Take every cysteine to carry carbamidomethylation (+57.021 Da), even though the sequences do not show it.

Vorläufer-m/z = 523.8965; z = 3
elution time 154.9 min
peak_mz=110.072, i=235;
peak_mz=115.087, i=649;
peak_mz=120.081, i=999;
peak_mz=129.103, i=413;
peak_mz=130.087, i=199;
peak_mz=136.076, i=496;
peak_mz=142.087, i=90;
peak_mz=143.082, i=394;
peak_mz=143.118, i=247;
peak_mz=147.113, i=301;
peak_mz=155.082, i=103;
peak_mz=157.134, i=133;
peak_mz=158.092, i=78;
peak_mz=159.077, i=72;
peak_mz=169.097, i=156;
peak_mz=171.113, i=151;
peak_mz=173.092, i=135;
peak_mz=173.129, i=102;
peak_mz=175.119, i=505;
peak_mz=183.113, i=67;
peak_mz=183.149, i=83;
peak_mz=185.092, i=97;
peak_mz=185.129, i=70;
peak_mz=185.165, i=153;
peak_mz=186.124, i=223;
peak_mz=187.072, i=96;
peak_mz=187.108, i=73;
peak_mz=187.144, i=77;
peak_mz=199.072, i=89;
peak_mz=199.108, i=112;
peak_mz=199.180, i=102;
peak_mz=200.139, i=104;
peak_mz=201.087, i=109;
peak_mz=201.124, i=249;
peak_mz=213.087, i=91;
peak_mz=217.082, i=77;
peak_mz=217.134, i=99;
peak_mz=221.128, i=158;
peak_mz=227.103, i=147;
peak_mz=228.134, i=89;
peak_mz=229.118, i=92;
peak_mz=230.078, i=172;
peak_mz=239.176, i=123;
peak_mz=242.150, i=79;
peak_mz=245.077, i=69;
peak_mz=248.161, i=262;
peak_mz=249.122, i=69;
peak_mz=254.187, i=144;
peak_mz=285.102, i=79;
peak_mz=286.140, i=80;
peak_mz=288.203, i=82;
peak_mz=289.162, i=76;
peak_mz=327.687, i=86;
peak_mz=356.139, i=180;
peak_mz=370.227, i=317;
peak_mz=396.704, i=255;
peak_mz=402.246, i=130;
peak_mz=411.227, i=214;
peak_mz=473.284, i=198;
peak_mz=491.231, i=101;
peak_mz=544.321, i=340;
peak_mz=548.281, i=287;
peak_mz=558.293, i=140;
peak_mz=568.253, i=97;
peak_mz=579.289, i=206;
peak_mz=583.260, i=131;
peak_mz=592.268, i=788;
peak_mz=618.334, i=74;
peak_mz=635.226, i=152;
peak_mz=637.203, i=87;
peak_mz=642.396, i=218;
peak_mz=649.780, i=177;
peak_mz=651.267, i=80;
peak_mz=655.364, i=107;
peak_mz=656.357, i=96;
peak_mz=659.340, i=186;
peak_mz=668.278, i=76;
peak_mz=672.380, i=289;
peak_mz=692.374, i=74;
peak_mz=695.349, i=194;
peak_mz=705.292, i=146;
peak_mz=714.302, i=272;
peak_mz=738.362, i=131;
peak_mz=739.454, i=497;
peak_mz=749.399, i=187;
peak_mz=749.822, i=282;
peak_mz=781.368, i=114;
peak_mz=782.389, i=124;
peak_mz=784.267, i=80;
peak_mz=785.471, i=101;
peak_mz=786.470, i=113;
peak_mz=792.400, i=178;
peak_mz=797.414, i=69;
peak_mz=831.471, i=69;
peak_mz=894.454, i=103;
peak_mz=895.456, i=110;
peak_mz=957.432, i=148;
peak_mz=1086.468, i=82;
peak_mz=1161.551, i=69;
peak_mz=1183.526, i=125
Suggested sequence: AAEDPEFETFYTK plus a sodium ion in place of a proton (+21.982 Da), site not determined
Probability correct: 90%
What each peak is: y1 = 147.113, y2 = 248.161, y3 = 411.227, y4 = 558.293, y5 = 659.340, y7 = 957.432, y8 = 1086.468, y9 = 1183.526, y9^2+ = 592.268, y10^2+ = 649.780, y11^2+ = 714.302, y12^2+ = 749.822, b2 = 143.082, y1-18 = 129.103, y1-17 = 130.087, y9-18^2+ = 583.260, y11-18^2+ = 705.292, a2 = 115.087, imm(F) = 120.081, imm(Y) = 136.076

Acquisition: The sample: organism: Synechococcus; treatment: cyanophage infection. Cleavage enzyme: trypsin. Which instrument and fragmentation? Q Exactive and HCD.